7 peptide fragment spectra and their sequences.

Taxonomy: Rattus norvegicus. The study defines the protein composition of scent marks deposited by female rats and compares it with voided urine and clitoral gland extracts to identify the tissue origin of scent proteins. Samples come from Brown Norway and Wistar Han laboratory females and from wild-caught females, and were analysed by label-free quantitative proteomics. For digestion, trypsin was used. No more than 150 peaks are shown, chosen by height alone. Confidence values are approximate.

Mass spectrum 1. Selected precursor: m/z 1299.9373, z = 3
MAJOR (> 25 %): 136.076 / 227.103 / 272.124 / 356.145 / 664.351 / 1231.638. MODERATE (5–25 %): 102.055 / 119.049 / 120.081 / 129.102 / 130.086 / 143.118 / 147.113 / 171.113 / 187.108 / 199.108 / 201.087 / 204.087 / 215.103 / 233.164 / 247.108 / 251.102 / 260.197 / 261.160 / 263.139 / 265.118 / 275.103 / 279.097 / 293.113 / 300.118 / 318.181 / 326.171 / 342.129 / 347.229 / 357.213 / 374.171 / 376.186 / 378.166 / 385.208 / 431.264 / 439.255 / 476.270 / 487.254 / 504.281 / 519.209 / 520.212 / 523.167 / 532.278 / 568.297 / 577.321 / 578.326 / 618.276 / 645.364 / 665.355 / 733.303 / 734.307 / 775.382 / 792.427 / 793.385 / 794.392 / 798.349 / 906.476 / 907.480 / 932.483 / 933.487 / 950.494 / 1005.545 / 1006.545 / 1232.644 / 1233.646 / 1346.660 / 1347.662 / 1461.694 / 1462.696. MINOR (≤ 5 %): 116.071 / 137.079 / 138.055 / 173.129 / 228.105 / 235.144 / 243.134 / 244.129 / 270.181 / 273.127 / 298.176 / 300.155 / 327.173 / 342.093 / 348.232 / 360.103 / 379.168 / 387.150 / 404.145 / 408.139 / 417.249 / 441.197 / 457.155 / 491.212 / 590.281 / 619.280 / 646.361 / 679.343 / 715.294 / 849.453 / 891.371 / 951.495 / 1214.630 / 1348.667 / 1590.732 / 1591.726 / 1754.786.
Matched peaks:
102.055	immonium E
120.081	immonium F
129.102	y1-H2O+
130.086	y1-NH3+
136.076	immonium Y
137.079	immonium Y iso1
143.118	int(GL-CO)
147.113	y1+
171.113	int(GL)
187.108	a2+
199.108	int(TP)
201.087	int(AE)
215.103	b2+
227.103	int(PE)
228.105	int(PE) iso1
233.164	int(LF-CO)
235.144	int(YV-CO)
243.134	int(LE)
244.129	a3+
251.102	int(DY-CO)
260.197	y2+
261.160	int(LF)
263.139	int(YV)
265.118	int(EY-CO)
270.181	int(VGL)
272.124	b3+
273.127	b3+ iso1
275.103	int(EY-H2O)
279.097	int(DY)
293.113	int(EY)
300.155	int(VAE)
318.181	int(GLF)
326.171	int(PEV)
327.173	int(PEV) iso1
342.093	int(EDD-H2O)
342.129	int(DPE)
347.229	y3+
348.232	y3+ iso1
356.145	int(PEE)
357.213	a4+
360.103	int(EDD)
378.166	int(YVD)
379.168	int(YVD) iso1
385.208	b4+
408.139	int(YED)
417.249	int(VGLF)
431.264	int(GLFL)
439.255	int(PEVL)
441.197	int(DPEV)
457.155	int(EDDP)
476.270	y4+
504.281	a5+
519.209	int(PEEY)
520.212	int(PEEY) iso1
523.167	int(YEDD)
532.278	b5+
568.297	int(PEVLE)
577.321	y5+
578.326	y5+ iso1
618.276	int(PEEYV)
619.280	int(PEEYV) iso1
645.364	b6+
646.361	b6+ iso1
664.351	y6+
665.355	y6+ iso1
733.303	int(PEEYVD)
734.307	int(PEEYVD) iso1
775.382	y7-H2O+
792.427	b7+
793.385	y7+
794.392	y7+ iso1
849.453	b8+
906.476	y8+
907.480	y8+ iso1
932.483	b9-H2O+
933.487	b9-H2O+ iso1
950.494	b9+
951.495	b9+ iso1
1005.545	y9+
1006.545	y9+ iso1
1231.638	y11+
1232.644	y11+ iso1
1233.646	y11+ iso2
1346.660	y12+
1347.662	y12+ iso1
1348.667	y12+ iso2
1461.694	y13+
1462.696	y13+ iso1
1590.732	y14+
1591.726	y14+ iso1
Best candidate: DVGLFLFGTPEEYVDYVAEYEDDPEVLESTESIK (0.99)
Calculated mass: 3896.7932 Da | Neutral mass: 3896.790 Da

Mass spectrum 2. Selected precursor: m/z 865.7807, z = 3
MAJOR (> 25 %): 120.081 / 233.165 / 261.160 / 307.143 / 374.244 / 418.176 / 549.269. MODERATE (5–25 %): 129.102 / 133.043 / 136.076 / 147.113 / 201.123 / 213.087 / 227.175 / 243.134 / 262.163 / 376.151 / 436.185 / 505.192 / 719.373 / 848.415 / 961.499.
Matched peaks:
120.081	immonium F
129.102	y1-H2O+
133.043	immonium C(cam)
136.076	immonium Y
147.113	y1+
201.123	int(VT)
213.087	int(PD)
227.175	int(LI)
233.165	a2+
243.134	int(LE)
261.160	b2+
262.163	b2+ iso1
307.143	y2+
374.244	b3+
376.151	int(PDY)
418.176	y3-H2O+
436.185	y3+
505.192	int(PDYE)
549.269	y4+
719.373	y6+
848.415	y7+
961.499	y8+
Best candidate: LFLIVTPDYEENSLLEAVLEC[Carbamidomethyl]K (0.90)
Calculated mass: 2594.3190 Da | Protein's organism: Rattus norvegicus | Neutral mass: 2594.320 Da

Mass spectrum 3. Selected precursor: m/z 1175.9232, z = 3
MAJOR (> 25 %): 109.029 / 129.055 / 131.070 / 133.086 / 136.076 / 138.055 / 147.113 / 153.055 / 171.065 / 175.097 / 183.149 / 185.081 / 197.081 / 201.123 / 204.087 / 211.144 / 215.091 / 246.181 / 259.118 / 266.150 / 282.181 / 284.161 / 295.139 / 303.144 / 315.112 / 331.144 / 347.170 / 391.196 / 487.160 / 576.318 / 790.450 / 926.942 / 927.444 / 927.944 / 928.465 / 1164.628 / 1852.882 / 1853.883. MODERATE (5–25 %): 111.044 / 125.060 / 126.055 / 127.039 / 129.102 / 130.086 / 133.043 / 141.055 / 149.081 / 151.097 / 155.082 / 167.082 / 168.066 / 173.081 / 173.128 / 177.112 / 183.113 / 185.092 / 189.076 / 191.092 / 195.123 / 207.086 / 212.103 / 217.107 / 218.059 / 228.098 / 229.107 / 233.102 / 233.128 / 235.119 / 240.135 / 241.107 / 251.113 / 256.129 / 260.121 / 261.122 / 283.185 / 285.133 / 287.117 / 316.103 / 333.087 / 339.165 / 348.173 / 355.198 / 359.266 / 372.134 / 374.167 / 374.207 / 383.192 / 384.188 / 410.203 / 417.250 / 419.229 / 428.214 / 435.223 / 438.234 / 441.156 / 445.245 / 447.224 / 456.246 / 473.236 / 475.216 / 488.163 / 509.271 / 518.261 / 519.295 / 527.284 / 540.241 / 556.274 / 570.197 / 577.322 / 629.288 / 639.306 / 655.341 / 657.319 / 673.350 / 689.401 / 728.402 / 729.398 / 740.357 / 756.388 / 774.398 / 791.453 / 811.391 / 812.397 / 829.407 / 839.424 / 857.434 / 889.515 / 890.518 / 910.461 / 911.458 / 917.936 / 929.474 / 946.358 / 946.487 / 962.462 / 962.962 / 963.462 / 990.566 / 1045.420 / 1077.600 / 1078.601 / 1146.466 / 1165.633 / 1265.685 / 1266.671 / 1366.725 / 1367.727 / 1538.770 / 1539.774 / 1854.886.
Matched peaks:
129.102	y1-H2O+
130.086	y1-NH3+
133.043	immonium C(cam)
136.076	immonium Y
147.113	y1+
173.128	a2+
183.113	b2-H2O+
201.123	b2+
246.181	y2+
256.129	int(APS)
266.150	int(PSV-H2O)
282.181	b3-H2O+
283.185	b3-H2O+ iso1
284.161	int(PSV)
315.112	int(PGC[Carbamidomethyl])
331.144	int(LGC[Carbamidomethyl])
333.087	int(C[Carbamidomethyl]GD)
355.198	int(APSV)
359.266	y3+
372.134	int(PGC[Carbamidomethyl]G)
374.167	int(SSAQ)
374.207	int(YPL)
445.245	int(YPLA)
447.224	int(PSVY)
456.246	b5-H2O+
487.160	int(PGC[Carbamidomethyl]GD)
488.163	int(PGC[Carbamidomethyl]GD) iso1
519.295	y4+
527.284	b6-H2O+
576.318	y5+
577.322	y5+ iso1
655.341	b7-H2O+
673.350	b7+
689.401	y6+
756.388	b8-H2O+
774.398	b8+
790.450	y7+
791.453	y7+ iso1
857.434	b9-H2O+
889.515	y8+
890.518	y8+ iso1
917.936	y18-H2O++
926.942	y18++
927.444	y18++ iso1
927.944	y18++ iso2
928.465	b10-H2O+
929.474	b10-H2O+ iso1
946.487	b10+
962.462	y19++
962.962	y19++ iso1
963.462	y19++ iso2
990.566	y9+
1077.600	y10+
1078.601	y10+ iso1
1164.628	y11+
1165.633	y11+ iso1
1265.685	y12+
1366.725	y13+
1367.727	y13+ iso1
1538.770	y15+
1539.774	y15+ iso1
1852.882	y18+
1853.883	y18+ iso1
1854.886	y18+ iso2
Best candidate: VTVSSAQTTAPSVYPLAPGC[Carbamidomethyl]GDTTSSTVTLGC[Carbamidomethyl]LVK (0.99)
Calculated mass: 3524.7379 Da | Neutral mass: 3524.748 Da

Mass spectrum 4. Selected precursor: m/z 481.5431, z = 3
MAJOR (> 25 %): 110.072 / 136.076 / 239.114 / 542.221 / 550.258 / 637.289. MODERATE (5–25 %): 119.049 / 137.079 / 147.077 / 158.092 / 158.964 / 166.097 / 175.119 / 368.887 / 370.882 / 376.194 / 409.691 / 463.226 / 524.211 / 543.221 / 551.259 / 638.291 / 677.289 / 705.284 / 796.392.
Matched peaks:
110.072	immonium H
136.076	immonium Y
137.079	immonium Y iso1
158.092	y1-NH3+
175.119	y1+
239.114	b2+
376.194	y3+
463.226	y4+
524.211	b5-H2O+
542.221	b5+
543.221	b5+ iso1
550.258	y5+
551.259	y5+ iso1
637.289	y6+
638.291	y6+ iso1
677.289	a6+
705.284	b6+
Best candidate: HTSTDYTSSSSNR (0.99)
Calculated mass: 1441.6070 Da | Protein's organism: Rattus norvegicus | Neutral mass: 1441.607 Da

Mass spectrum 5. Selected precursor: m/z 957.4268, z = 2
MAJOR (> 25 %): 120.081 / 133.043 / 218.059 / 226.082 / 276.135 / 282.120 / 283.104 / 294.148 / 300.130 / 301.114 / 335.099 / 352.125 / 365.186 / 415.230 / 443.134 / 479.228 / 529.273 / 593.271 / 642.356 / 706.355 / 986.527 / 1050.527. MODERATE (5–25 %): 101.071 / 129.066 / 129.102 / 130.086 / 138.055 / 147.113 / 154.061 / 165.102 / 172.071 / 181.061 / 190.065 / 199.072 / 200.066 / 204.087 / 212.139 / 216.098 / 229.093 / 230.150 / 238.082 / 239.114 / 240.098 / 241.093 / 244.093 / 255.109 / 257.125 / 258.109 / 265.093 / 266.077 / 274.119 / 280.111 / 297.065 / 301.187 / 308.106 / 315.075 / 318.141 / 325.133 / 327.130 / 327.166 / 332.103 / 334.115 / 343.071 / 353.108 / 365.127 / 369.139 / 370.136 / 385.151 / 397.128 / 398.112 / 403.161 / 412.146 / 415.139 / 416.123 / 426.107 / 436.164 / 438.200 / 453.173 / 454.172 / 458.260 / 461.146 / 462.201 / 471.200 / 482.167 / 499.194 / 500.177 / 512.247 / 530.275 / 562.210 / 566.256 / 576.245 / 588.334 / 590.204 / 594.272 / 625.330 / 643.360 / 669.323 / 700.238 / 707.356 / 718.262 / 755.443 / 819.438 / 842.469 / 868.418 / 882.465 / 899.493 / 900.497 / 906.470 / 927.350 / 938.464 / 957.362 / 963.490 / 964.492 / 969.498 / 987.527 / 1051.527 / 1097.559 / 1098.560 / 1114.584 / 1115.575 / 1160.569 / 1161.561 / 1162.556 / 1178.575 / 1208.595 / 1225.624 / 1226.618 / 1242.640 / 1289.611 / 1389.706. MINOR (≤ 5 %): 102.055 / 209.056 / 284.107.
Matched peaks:
101.071	immonium Q
102.055	a1+
120.081	immonium F
129.102	y1-H2O+
130.086	y1-NH3+
133.043	immonium C(cam)
147.113	y1+
216.098	a2+
226.082	b2-H2O+
230.150	y2-CH4SO+
244.093	b2+
283.104	b3-H2O+
284.107	b3-H2O+ iso1
294.148	y2+
300.130	int(NNA)
301.114	b3+
301.187	y3-CH4SO+
332.103	int(NGC[Carbamidomethyl])
365.127	int(GC[Carbamidomethyl]F)
365.186	y3+
415.230	y4-CH4SO+
436.164	int(C[Carbamidomethyl]FQ)
443.134	b4-H2O+
461.146	b4+
462.201	y4-NH3+
479.228	y4+
529.273	y5-CH4SO+
530.275	y5-CH4SO+ iso1
576.245	y5-NH3+
590.204	b5-H2O+
593.271	y5+
594.272	y5+ iso1
642.356	y6-CH4SO+
643.360	y6-CH4SO+ iso1
706.355	y6+
707.356	y6+ iso1
718.262	b6-H2O+
755.443	y7-CH4SO+
819.438	y7+
842.469	y8-CH4SO+
899.493	y9-CH4SO+
900.497	y9-CH4SO+ iso1
906.470	y8+
963.490	y9+
964.492	y9+ iso1
986.527	y10-CH4SO+
987.527	y10-CH4SO+ iso1
1050.527	y10+
1051.527	y10+ iso1
1114.584	y11-CH4SO+
1160.569	y11-H2O+
1161.561	y11-NH3+
1162.556	y11-NH3+ iso1
1178.575	y11+
1242.640	y12-CH4SO+
1289.611	y12-NH3+
1389.706	y13-CH4SO+
Best candidate: ENGC[Carbamidomethyl]FQQSGSLLNNAM[Oxidation]K (0.99)
Calculated mass: 1912.8407 Da | Neutral mass: 1912.839 Da

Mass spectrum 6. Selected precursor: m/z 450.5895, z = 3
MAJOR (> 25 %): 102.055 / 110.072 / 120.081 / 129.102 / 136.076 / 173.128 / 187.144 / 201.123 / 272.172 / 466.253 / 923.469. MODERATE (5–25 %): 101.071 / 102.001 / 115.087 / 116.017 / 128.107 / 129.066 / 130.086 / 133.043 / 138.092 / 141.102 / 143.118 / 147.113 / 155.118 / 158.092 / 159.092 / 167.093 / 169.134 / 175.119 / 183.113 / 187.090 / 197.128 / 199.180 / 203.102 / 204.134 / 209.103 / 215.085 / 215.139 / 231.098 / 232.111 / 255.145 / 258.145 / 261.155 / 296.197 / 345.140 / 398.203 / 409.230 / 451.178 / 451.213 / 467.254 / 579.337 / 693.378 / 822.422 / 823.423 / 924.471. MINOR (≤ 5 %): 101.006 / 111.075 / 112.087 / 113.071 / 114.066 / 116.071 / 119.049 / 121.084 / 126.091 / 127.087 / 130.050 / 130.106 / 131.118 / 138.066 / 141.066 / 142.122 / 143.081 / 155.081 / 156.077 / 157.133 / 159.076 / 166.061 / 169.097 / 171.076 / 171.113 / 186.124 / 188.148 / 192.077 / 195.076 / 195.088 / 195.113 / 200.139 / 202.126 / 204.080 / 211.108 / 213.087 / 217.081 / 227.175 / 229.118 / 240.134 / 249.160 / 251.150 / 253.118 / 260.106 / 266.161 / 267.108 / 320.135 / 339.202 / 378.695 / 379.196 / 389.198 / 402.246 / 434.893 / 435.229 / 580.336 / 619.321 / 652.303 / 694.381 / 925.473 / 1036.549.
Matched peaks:
102.055	immonium E
110.072	immonium H
111.075	immonium H iso1
112.087	immonium R-NH3
158.092	y1-NH3+
173.128	a2+
175.119	y1+
183.113	b2-H2O+
201.123	b2+
202.126	b2+ iso1
255.145	y2-NH3+
272.172	y2+
296.197	b3-H2O+
345.140	int(TEN)
409.230	y3+
466.253	y4+
467.254	y4+ iso1
579.337	y5+
580.336	y5+ iso1
693.378	y6+
694.381	y6+ iso1
822.422	y7+
823.423	y7+ iso1
923.469	y8+
924.471	y8+ iso1
925.473	y8+ iso2
1036.549	y9+
Best candidate: VTLITENLGHPR (0.99)
Calculated mass: 1348.7463 Da | Neutral mass: 1348.747 Da

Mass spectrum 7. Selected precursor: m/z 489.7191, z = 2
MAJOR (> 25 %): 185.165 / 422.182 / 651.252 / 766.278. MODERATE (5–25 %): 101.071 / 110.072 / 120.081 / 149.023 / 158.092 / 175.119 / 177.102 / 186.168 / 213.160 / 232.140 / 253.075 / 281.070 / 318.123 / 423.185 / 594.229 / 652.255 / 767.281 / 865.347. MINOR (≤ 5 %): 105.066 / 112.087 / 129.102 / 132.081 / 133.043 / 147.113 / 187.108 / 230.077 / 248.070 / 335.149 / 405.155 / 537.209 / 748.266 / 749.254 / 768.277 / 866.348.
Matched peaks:
112.087	immonium R-NH3
133.043	immonium C(cam)
158.092	y1-NH3+
175.119	y1+
185.165	a2+
186.168	a2+ iso1
213.160	b2+
230.077	int(DGG)
248.070	int(SC[Carbamidomethyl])
318.123	y2-NH3+
335.149	y2+
405.155	y3-NH3+
422.182	y3+
423.185	y3+ iso1
537.209	y4+
594.229	y5+
651.252	y6+
652.255	y6+ iso1
748.266	y7-H2O+
749.254	y7-NH3+
766.278	y7+
767.281	y7+ iso1
865.347	y8+
866.348	y8+ iso1
Best candidate: LVDGGDSC[Carbamidomethyl]R (0.99)
Calculated mass: 977.4236 Da | Neutral mass: 977.424 Da